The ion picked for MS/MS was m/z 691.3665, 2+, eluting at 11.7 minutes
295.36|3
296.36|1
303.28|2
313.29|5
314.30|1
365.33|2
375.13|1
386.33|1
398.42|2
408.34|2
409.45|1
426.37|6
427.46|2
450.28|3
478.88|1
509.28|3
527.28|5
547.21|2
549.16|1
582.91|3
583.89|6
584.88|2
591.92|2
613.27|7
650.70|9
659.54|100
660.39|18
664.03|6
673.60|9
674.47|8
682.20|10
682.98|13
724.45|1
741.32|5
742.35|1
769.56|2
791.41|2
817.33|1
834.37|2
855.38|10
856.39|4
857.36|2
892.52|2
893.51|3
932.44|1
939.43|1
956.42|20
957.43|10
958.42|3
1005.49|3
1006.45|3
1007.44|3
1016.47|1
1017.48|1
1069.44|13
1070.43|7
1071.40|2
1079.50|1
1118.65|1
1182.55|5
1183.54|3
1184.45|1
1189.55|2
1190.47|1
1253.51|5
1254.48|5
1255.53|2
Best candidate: KAILTNQYM(ox)QR
Posterior probability: 99%
Close rivals: none close
Calculated mass: 1380.7184 Da; Backbone bonds with an ion: 9 of 10; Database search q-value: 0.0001; Precursor neutral mass: 1380.718 Da; Order not shown by the fragments: Q10-R11
What each peak is:
m/z 303.28: y2
m/z 313.29: b3
m/z 426.37: b4
m/z 427.46: b4+i
m/z 450.28: y3
m/z 509.28: b5-H2O
m/z 527.28: b5
m/z 591.92: y9^2
m/z 613.27: y4
m/z 682.20: precursor-H2O^2
m/z 741.32: y5
m/z 742.35: y5+i
m/z 769.56: b7
m/z 855.38: y6
m/z 856.39: y6+i
m/z 956.42: y7
m/z 957.43: y7+i
m/z 1069.44: y8
m/z 1070.43: y8+i
m/z 1079.50: b9
m/z 1182.55: y9
m/z 1183.54: y9+i
m/z 1253.51: y10

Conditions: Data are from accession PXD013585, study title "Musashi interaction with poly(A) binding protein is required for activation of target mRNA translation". Sample source (organism): Xenopus laevis. Sample conditions: material: oocytes; extract: glutathione pull-down, in-gel tryptic digest. The protein sample was treated with trypsin for digestion. Spectrometer: LTQ Orbitrap Velos. MS2 resolution: low (0.5 m/z tolerance).